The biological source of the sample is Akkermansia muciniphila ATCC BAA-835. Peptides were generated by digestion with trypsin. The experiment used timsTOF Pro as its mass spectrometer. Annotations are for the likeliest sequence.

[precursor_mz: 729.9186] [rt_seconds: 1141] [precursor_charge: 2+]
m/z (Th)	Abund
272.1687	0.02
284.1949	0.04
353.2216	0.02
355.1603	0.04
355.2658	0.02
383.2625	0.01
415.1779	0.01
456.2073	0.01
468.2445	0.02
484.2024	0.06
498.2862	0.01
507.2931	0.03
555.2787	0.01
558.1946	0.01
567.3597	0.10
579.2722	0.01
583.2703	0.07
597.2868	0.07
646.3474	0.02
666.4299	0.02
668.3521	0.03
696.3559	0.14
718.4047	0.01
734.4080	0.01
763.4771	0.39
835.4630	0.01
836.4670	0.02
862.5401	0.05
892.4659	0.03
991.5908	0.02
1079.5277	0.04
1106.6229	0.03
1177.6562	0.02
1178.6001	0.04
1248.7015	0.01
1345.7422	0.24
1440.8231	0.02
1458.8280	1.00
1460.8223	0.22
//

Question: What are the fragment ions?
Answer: [(272.17, "y2 +PR"), (567.36, "y5 +PVV"), (666.43, "y6 +V"), (763.48, "y7 +P"), (862.54, "y8 +V"), (991.59, "y9 +E"), (1106.62, "y10 +D"), (1177.66, "y11 +A"), (1248.70, "y12 +A"), (1345.74, "y13 +P"), (353.22, "b4"), (468.24, "b5 +D"), (597.29, "b6 +E"), (696.36, "b7 +V"), (892.47, "b9 +PV"), (579.27, "b6-H2O"), (1458.83, "precursor"), (355.16, "internal-PAAD"), (484.20, "internal-PAADE"), (583.27, "internal-PAADEV")]

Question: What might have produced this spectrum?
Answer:
1) IPAADEVPVPVVPR (secure)

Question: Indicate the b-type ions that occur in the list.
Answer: b4, b5, b6, b7 and b9.

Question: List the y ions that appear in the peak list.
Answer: y2, y5, y6, y7, y8, y9, y10, y11, y12 and y13.

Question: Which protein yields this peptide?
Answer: AsmA-like C-terminal domain-containing protein (Amuc_1323, B2UKM4), residues 484 to 497.